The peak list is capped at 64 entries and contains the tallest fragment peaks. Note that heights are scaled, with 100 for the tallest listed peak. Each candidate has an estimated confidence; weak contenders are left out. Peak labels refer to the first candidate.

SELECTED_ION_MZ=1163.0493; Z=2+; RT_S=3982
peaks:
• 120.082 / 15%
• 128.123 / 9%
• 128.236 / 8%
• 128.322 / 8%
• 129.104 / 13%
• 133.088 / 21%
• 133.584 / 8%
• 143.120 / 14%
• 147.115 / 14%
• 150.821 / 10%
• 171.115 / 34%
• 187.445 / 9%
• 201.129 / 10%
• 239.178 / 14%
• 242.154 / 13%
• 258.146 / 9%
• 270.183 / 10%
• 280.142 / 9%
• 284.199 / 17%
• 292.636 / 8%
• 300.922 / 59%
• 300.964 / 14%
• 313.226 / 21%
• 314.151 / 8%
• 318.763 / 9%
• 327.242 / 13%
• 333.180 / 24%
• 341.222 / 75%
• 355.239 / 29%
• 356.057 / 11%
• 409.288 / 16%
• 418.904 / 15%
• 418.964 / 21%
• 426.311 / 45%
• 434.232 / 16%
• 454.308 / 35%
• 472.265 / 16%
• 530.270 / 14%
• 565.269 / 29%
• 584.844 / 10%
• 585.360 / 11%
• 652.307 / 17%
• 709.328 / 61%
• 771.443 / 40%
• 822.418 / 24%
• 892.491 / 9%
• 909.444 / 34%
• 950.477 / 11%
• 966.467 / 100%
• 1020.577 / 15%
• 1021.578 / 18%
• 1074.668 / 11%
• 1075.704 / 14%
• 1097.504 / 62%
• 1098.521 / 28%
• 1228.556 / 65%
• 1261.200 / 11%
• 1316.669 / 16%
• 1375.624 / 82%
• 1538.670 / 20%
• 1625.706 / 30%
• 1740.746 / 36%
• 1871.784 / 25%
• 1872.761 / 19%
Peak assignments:
  147.12 y1
  333.18 y3
  434.23 y4
  565.27 y5
  652.31 y6
  709.33 y7
  822.42 y8
  909.44 y9
  966.47 y10
  1097.50 y11
  1228.56 y12
  1375.62 y13
  1538.67 y14
  1625.71 y15
  1740.75 y16
  1871.78 y17
  171.12 b2
  284.20 b3
  341.22 b4
  454.31 b5
  585.36 b6
  950.48 b9
  129.10 y1-H2O
  258.15 y2-H2O
  143.12 a2
  313.23 a4
  426.31 a5
  242.15 int ALG
  355.24 int ALGI
  120.08 imm(F)
Matches:
  VALGIMDSYFMMGSLGSMTGEK 0.99
Modified residues: none
Chemical formula: C100H161N23O32S4
Theoretical neutral mass: 2324.0561 Da
Observed mass: 2324.084 Da
Order not fixed by the main ion series: V1-A2, G20-E21

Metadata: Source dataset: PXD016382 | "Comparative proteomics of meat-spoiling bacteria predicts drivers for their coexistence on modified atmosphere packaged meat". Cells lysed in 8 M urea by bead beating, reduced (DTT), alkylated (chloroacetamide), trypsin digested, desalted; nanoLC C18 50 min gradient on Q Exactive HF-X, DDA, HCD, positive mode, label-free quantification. Sample details: material: bacterial cells; medium: meat simulation medium; time: exponential growth phase. The digest was prepared with trypsin. Mass spectrometer: Q Exactive HF-X. Fragmentation method: HCD.